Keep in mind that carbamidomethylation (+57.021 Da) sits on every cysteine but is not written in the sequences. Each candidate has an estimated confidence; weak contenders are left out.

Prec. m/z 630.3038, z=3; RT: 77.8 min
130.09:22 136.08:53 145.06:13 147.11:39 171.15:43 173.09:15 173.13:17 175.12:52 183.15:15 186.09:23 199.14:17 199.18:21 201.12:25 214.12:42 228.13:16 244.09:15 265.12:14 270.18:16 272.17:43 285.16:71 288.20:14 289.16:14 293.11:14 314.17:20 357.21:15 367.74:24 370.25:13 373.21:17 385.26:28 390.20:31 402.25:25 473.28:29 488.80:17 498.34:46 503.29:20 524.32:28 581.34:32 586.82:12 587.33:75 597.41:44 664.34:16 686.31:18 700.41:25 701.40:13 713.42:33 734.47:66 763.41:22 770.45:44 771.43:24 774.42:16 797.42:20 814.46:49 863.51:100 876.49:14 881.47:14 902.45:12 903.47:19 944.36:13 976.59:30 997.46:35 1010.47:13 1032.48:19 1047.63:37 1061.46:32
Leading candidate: SGGQSEEEASLNLNAINR
Match confidence: 90%
Modifications: none | Calculated monoisotopic mass: 1887.8922 Da | Explained intensity: 18% | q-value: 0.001 | Protein match: Fructose-bisphosphate aldolase C (Aldoc, P05063) | Position in protein: 272-289 | Species: Mus musculus | Observed mass: 1887.890 Da | Specificity: one end was not made by the enzyme | Residues whose order the peaks leave open: S1-G2, G3-L11
Annotated peaks: 587.33 -> y5, 175.12 -> y1, 814.46 -> y7, 473.28 -> y4, 402.25 -> y3, 700.41 -> y6, 797.42 -> y7-17, 289.16 -> y2, 145.06 -> b2, 944.36 -> b10-18

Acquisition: Sampled organism(s): Mus musculus. Protease: trypsin. These are HCD spectra acquired on Q Exactive Plus.